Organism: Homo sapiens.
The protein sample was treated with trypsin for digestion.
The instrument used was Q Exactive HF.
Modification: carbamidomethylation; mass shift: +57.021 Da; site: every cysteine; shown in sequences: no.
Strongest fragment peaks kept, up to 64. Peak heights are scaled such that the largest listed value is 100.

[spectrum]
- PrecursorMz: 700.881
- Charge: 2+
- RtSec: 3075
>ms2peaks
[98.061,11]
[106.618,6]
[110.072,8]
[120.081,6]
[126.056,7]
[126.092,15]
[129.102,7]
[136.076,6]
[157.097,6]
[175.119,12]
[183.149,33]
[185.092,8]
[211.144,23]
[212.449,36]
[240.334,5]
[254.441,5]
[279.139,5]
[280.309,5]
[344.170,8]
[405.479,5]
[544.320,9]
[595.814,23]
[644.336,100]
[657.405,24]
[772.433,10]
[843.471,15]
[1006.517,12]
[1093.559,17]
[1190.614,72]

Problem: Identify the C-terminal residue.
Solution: It is arginine (R).

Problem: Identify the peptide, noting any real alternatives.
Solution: IPPSYADLGK[Acetyl]AAR (99%)

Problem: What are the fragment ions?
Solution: {"126.09": "immonium K(ac)-NH3", "136.08": "immonium Y", "157.10": "PS-CO internal", "175.12": "y(1)+", "183.15": "a(2)+", "185.09": "PS internal", "211.14": "b(2)+", "544.32": "y(5)+", "595.81": "y(11)++", "644.34": "y(12)++", "657.41": "y(6)+", "772.43": "y(7)+", "843.47": "y(8)+", "1093.56": "y(10)+", "1190.61": "y(11)+"}

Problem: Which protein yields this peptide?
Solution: Non-selective voltage-gated ion channel VDAC2 (VDAC2, P45880), residues 14 to 26.

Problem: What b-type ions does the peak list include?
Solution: b2.

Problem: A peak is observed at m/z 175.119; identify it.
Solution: The signal at m/z 175.119 is annotated y(1)+: the last residue (R), charge 1+.